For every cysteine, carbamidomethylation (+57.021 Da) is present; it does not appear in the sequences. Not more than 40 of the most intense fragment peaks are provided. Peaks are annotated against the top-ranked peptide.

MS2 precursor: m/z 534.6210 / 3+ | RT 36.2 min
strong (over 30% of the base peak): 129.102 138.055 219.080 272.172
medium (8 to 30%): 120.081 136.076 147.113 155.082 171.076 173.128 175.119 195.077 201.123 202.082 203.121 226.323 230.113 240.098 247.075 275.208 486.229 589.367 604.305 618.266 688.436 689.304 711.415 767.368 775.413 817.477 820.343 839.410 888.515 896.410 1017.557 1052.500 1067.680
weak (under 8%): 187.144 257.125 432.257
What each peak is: 147.113 [y1 +K] | 275.208 [y2 +K] | 589.367 [y5 +SNI] | 688.436 [y6 +V] | 817.477 [y7 +E] | 888.515 [y8 +A] | 1017.557 [y9 +E] | 230.113 [b2 +TQ] | 486.229 [b4 +QQ] | 129.102 [y1-H2O] | 767.368 [b7-H2O] | 896.410 [b8-H2O]
Proposed peptide: TQQQVEAEVSNIKK (very high, 99%)
Mods: none; Formula: C67H116N20O25; Protein match: COP9 (Constitutive photomorphogenic) homolog, subunit 7b (Arabidopsis thaliana) (Predicted), isoform CRA_b (Cops7b, A6JWJ3); Residues: 263-276; Measured neutral mass: 1600.841 Da; Stretches of unproven order: T1-Q2, S10-I12

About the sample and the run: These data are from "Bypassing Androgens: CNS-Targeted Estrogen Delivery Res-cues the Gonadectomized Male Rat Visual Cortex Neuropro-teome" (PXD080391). Taxonomy: Rattus norvegicus. Sample details: strain: Brown Norway; material: visual cortex. Protease: trypsin. Instrument = Orbitrap Exploris 480.